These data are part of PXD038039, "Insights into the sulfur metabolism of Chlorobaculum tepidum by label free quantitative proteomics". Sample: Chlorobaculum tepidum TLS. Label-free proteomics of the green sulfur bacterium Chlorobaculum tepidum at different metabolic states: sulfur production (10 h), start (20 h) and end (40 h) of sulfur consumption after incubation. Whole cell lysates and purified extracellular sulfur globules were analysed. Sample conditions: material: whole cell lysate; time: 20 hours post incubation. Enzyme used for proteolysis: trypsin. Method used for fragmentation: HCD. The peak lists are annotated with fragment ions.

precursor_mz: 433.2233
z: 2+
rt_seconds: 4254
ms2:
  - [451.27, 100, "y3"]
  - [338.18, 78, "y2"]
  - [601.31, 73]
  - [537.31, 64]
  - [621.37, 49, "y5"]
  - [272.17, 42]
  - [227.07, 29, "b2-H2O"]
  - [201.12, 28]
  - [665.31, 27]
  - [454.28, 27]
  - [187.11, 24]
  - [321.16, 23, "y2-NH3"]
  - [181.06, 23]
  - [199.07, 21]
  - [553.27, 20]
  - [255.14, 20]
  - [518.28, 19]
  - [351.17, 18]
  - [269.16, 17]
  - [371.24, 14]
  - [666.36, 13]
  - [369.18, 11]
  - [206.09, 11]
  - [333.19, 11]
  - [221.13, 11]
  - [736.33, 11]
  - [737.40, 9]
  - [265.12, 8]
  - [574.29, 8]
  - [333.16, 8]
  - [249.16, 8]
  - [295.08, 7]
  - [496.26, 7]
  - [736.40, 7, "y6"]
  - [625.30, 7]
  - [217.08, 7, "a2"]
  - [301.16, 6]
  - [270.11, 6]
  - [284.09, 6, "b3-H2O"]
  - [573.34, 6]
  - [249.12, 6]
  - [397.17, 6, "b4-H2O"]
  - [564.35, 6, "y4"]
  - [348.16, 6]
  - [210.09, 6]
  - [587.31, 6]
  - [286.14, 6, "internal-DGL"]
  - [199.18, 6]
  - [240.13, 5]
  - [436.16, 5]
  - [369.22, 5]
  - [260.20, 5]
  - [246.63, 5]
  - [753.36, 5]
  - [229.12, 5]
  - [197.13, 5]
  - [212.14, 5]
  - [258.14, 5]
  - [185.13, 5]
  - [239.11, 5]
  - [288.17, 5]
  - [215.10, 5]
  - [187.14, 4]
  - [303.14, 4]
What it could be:
  EDGLLYR [99%]
Mods: none; Chemical formula: C38H60N10O13; Bond coverage: 5 of 6; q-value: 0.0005; Protein: DsrN protein (dsrN, Q8KAB5); Protein positions: 417-423; Species: Chlorobaculum tepidum; Measured neutral mass: 864.432 Da; Residues the ladder does not order: Y6-R7
Another precursor seems to contribute: SIM(ox)M(ox)VPR [z=2] - 201.12 is b2; 272.17 is y2; 348.16 is b3; 371.24 is y3; 518.28 is y4; 665.31 is y5